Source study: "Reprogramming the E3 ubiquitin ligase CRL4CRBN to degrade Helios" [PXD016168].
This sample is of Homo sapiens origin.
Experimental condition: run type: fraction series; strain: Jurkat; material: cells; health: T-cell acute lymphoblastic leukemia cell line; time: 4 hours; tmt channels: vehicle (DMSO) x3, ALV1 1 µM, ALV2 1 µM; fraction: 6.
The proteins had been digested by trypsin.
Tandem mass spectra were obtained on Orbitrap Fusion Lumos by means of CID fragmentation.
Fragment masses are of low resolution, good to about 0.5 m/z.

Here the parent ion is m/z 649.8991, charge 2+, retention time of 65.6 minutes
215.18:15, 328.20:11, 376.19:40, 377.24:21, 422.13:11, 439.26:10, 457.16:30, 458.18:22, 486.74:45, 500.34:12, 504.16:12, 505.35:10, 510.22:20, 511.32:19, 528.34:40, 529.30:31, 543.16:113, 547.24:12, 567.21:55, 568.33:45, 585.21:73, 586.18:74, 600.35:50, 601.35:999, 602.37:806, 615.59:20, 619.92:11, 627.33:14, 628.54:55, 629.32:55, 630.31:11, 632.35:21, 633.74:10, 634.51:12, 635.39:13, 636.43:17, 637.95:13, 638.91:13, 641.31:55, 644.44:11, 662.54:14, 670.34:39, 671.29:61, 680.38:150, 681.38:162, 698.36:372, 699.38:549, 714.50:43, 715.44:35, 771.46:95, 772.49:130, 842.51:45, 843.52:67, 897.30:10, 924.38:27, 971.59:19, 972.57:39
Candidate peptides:
  TLIEAGLPQK[TMT6plex] (confidence 0.99)
Mods: a TMT 6/10/11-plex tag on K10
Calculated monoisotopic mass: 1297.7808 Da
Protein: Heterogeneous nuclear ribonucleoprotein R (HNRNPR, O43390)
Organism: Homo sapiens
Order not fixed by the main ion series: T1-L2, I3-E4, P8-Q9
What each peak is: 376.19 = y1 | 457.16 = b4 | 528.34 = b5 | 543.16 = y8^2 | 567.21 = b6-H2O | 585.21 = b6 | 601.35 = y3 | 670.34 = a7 | 680.38 = b7-H2O | 681.38 = b7-NH3 | 698.36 = b7 | 714.50 = y4 | 771.46 = y5 | 842.51 = y6